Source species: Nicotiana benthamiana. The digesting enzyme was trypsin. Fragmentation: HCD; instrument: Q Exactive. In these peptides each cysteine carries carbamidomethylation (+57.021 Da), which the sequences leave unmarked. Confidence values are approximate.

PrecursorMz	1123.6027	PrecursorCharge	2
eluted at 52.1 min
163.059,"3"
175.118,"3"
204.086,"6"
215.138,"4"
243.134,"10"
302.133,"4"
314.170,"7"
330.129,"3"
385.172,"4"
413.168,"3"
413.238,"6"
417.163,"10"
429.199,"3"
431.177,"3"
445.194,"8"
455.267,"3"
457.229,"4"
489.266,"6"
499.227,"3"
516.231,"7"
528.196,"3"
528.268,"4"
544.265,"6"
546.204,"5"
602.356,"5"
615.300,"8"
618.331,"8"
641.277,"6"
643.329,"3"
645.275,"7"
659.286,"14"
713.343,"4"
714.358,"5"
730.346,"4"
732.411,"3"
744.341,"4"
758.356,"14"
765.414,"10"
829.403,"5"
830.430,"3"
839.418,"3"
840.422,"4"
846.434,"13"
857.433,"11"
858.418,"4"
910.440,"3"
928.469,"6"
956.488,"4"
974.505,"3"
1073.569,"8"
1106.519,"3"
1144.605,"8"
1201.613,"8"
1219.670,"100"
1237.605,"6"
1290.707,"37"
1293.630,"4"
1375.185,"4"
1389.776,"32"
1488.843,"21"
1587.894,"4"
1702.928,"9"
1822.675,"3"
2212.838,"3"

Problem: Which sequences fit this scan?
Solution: LESDVDVVVAPPFLYIDQVK
Posterior probability: 99%

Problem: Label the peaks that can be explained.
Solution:
215.138: a2+
243.134: b2+
302.133: int(SDV)
314.170: int(VDV)
330.129: int(DVD)
413.238: int(VDVV)
417.163: int(SDVD)
429.199: int(DVDV)
431.177: int(ESDV)
445.194: b4+
455.267: int(PPFL)
489.266: y4+
544.265: b5+
602.356: y5+
618.331: int(PPFLY)
641.277: b6-H2O+
659.286: b6+
758.356: b7+
765.414: y6+
839.418: b8-H2O+
857.433: b8+
956.488: b9+
1219.670: y10+
1290.707: y11+
1389.776: y12+
1488.843: y13+
1587.894: y14+
1702.928: y15+